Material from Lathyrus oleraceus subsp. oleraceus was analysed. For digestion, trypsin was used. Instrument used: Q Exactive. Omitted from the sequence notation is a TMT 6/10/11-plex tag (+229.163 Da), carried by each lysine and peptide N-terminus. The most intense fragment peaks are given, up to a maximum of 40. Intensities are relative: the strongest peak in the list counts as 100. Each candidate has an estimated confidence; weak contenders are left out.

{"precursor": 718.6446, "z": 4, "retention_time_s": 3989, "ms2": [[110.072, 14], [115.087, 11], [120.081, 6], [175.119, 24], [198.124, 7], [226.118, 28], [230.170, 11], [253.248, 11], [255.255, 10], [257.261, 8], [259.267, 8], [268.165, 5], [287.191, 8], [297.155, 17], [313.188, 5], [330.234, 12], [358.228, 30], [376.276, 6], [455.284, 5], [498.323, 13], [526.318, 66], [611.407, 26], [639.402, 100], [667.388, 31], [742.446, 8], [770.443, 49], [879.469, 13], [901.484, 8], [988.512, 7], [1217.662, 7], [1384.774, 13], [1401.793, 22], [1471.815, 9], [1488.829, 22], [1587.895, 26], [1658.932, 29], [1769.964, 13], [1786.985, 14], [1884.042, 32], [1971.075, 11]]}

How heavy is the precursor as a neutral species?
That works out to 2870.549 Da: (m/z − 1.00728) × 4.

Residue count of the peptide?
It contains 25 residues.

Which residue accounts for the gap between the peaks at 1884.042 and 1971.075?
Delta = 87.033; match: serine (S) (residue mass 87.032).

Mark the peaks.
  639.40 b5
  526.32 b4
  770.44 b6
  1884.04 y17
  667.39 y5
  358.23 b2
  1658.93 y15
  226.12 int. PQ
  611.41 a5
  1587.90 y14
  175.12 y1
  1488.83 y13
  1401.79 y12
  297.16 int. PQA
  110.07 Imm-H
  1786.99 y16
  498.32 a4
  879.47 y7
  1769.96 y16-NH3
  1384.77 y12-NH3
  330.23 a2
  230.17 cleaved tag
  1971.08 y18
  901.48 b7
  287.19 b1
  742.45 a6
  198.12 int. PQ-CO
  988.51 b8
  455.28 b3
  268.17 int. PGL

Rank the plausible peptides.
GAPALMMSPQAVSPGLVRPDLLHER
Confidence: 99%

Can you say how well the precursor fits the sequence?
Calc. m/z 718.6438, error +1.1 ppm.